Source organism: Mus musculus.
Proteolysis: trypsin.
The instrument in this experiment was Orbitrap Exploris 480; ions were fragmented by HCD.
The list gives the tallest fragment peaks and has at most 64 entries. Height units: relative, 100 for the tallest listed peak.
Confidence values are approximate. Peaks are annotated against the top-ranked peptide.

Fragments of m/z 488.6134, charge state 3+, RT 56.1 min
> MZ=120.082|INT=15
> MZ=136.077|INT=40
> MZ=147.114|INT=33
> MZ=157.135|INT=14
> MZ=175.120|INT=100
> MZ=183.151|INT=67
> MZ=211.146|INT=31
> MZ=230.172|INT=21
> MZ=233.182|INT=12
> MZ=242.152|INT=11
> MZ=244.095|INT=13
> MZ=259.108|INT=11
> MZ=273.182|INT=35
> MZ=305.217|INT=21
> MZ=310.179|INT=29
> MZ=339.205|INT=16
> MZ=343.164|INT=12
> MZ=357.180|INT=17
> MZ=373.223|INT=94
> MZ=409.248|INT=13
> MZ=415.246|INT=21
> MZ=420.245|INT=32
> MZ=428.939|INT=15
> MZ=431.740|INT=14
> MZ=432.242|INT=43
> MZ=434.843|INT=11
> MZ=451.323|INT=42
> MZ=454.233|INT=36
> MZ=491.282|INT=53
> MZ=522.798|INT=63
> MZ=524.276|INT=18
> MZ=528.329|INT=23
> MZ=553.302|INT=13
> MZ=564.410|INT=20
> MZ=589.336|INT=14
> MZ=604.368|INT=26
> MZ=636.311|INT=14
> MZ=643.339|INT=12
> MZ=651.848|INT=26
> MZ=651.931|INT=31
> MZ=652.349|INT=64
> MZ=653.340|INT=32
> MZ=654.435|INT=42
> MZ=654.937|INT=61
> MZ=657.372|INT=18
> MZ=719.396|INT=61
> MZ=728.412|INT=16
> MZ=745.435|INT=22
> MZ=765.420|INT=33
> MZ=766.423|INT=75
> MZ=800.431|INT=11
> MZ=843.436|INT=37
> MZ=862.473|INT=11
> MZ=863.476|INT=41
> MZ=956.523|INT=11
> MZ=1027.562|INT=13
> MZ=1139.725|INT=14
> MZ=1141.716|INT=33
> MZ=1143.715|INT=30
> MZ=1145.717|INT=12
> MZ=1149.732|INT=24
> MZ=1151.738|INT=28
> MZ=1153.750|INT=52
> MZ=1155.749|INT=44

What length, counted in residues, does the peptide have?
Residues: 10.

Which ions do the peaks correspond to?
175.120 [y1 +R], 273.182 [y4²⁺ +LTR], 745.435 [y6 +AE], 373.223 [y6²⁺], 522.798 [y9²⁺ +ALD], 420.245 [b1 +(tmtpro)-D], 491.282 [b2 +A], 604.368 [b3 +L], 719.396 [b4 +D], 415.246 [y3-NH3], 528.329 [y4-NH3], 657.372 [y5-NH3], 728.412 [y6-NH3], 843.436 [y7-NH3], 956.523 [y8-NH3], 1027.562 [y9-NH3], 305.217 [intact tag]

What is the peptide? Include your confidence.
- (tmtpro)-DALDAELTRR (99%)

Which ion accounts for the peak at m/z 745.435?
The annotation at m/z 745.435 is y6, which stands for the last 6 residues (AELTRR), charge 1+.

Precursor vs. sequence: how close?
Taking 488.6094 as the calculated m/z, the error equals +8.1 ppm.

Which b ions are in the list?
b1, b2, b3 and b4.

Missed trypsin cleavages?
1 found, after R9.